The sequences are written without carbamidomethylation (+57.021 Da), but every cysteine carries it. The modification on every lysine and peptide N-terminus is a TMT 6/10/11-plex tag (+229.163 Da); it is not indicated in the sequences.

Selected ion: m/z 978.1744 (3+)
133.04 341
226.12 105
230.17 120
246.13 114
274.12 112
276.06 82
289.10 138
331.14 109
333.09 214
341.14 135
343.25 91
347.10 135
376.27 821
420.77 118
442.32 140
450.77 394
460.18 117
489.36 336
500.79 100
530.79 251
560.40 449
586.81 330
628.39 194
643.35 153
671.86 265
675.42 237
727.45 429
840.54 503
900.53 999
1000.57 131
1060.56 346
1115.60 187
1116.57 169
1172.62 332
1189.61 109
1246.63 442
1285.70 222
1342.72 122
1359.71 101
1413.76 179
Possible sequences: {"LVGEVLCDGLGACLGECPQDALK": "99%"}
PTMs: only the fixed ones
Bonds covered: 20 of 22
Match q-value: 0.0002
From protein: 4Fe-4S ferredoxin (E8L03_12235, A0ABX6NM54)
Protein positions: 37-59
Measured neutral mass: 2931.501 Da
Stretches of unproven order: G3-E4, P18-Q19
Peaks accounted for: y1+ 376.27; y2+ 489.36; y3+ 560.40; y4+ 675.42; y6+ 900.53; y6++ 450.77; y7+ 1060.56; y7++ 530.79; y8+ 1189.61; y9+ 1246.63; y10+ 1359.71; b1+ 343.25; b2+ 442.32; b4+ 628.39; b5+ 727.45; b6+ 840.54; b7+ 1000.57; b8+ 1115.60; b9+ 1172.62; b10+ 1285.70; b11+ 1342.72; b12+ 1413.76; int(PQ) 226.12; int(LC-CO) 246.13; int(LC) 274.12; int(CD) 276.06; int(GAC) 289.10; int(CLG) 331.14; int(CDG) 333.09; int(PQD) 341.14; int(GEC) 347.10; int(CLGE) 460.18; C(cam) immonium 133.04; whole tag 230.17

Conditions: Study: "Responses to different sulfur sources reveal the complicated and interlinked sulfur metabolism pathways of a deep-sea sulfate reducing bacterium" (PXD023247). Derived from Oceanidesulfovibrio marinus. Recorded for this sample: run type: fraction series; strain: CS1; material: cells. The proteins underwent trypsin digestion. The peptide ions were fragmented by HCD; the mass spectrometer was Q Exactive Plus.